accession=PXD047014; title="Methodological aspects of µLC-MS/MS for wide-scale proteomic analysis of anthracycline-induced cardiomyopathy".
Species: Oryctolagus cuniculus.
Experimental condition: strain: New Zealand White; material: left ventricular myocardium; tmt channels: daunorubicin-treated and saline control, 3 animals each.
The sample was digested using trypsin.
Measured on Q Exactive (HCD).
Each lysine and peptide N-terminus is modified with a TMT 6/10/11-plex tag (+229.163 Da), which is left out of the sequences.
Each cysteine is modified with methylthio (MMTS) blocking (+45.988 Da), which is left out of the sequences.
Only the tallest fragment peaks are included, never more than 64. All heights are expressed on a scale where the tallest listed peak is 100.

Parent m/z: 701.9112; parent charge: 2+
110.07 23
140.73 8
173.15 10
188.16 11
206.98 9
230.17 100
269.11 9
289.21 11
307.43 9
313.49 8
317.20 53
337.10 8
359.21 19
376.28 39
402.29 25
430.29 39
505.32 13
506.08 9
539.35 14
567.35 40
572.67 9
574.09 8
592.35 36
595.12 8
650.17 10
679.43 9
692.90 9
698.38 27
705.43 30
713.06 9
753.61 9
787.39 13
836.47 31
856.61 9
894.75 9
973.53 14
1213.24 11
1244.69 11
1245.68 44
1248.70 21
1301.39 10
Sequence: SLHMLSEK - almost certain
PTMs: only the fixed ones
Molecular formula: C56[13C]8H109N13[15N]2O17S
Error: +1.6 ppm
Matched intensity: 65%
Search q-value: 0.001
Source protein: Nebulette (NEBL, A0A5F9D632)
Taxon: Oryctolagus cuniculus
Measured neutral mass: 1401.808 Da
Fragment ions:
  376.28 y1
  505.32 y2
  592.35 y3
  705.43 y4
  836.47 y5
  973.53 y6
  317.20 b1
  430.29 b2
  567.35 b3
  698.38 b4
  289.21 a1
  402.29 a2
  539.35 a3
  692.90 precursor-18^2
  269.11 internal HM
  110.07 immonium H
  230.17 intact tag